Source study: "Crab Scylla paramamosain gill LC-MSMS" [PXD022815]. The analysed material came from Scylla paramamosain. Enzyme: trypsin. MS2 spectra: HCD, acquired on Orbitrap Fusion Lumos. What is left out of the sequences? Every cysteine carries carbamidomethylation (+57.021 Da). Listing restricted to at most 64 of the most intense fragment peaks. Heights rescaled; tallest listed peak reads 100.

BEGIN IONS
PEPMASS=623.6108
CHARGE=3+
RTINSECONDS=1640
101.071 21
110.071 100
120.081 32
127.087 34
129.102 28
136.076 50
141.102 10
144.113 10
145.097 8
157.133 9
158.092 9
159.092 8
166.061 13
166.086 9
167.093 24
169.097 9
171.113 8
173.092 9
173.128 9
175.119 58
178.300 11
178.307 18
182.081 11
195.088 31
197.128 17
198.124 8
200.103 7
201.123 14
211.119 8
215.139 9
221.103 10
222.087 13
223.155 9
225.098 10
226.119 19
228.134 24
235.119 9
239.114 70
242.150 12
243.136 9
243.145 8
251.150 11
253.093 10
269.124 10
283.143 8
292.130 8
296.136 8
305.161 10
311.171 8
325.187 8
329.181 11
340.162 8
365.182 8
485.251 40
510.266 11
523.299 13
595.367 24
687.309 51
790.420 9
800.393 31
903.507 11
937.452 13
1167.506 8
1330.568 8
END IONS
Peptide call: THTAQYDDHISDYFR
Chance of being right: 0.99
Share of listed intensity explained: 56%; Backbone bonds with an ion: 9 of 14; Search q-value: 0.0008; Species: Scylla paramamosain; Observed mass: 1867.811 Da; Specificity: one end was not made by the enzyme; Stretches of unproven order: T1-H2, A4-Q5, S11-D12, Y13-F14
Peak annotations: 175.119 (y1), 485.251 (y3), 687.309 (y5), 800.393 (y6), 937.452 (y7), 1167.506 (y9), 1330.568 (y10), 239.114 (b2), 340.162 (b3), 158.092 (y1-NH3), 305.161 (y2-NH3), 292.130 (y4-NH3++), 221.103 (b2-H2O), 211.119 (a2), 145.097 (internal-TA-CO), 173.092 (internal-TA), 173.128 (internal-IS-CO), 200.103 (internal-AQ), 201.123 (internal-IS), 223.155 (internal-HI-CO), 225.098 (internal-DH-CO), 251.150 (internal-HI), 253.093 (internal-DH), 101.071 (imm. Q), 110.071 (imm. H), 120.081 (imm. F), 136.076 (imm. Y)